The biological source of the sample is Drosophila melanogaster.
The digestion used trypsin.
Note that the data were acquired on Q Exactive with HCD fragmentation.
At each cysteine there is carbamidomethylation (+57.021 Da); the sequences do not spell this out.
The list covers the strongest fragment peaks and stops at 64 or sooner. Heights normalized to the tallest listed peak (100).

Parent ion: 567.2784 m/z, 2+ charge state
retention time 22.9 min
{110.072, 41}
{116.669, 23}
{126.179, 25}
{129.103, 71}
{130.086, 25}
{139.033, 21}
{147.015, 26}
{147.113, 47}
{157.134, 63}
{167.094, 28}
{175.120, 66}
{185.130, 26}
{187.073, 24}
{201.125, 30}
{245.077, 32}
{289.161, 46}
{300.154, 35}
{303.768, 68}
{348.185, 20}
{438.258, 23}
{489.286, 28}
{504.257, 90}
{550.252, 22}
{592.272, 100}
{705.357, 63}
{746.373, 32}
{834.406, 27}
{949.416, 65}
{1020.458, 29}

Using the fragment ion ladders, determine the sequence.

Precursor at m/z 567.2784 and 2+, hence neutral mass 1132.542 Da.

The y ions, taken from the C-terminus, build up from water plus a proton (19.018):
y1 175.120: +156.102 = R
y2 289.161: +114.041 = N
y 592.272: +303.111 = residues left unassigned
y 705.357: +113.085 = L/I
y 834.406: +129.049 = E
y 949.416: +115.010 = D
y 1020.458: +71.042 = A
Last y ion to MH+: 113.09 = L/I

b series | from N-terminus | start H+ (1.007):
b2 185.130: +184.123 = a gap that fits A + L/I (order open)
b3 300.154: +115.024 = D

These steps get as far as LADEL{303.111}NR, leaving the gaps open. Mass does not tell L from I, so L stands for either.

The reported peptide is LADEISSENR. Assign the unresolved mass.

SSE weighs 303.107, for the gap of 303.111.
Peptide mass: 1132.536 Da (calculated).

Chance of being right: 90%
Fragment matches: a2 157.134, y1 175.120, b2 185.130, AD internal 187.073, IS internal 201.125, DE internal 245.077, y2 289.161, b3 300.154, y5 592.272, y6 705.357, y7 834.406, y8 949.416, y9 1020.458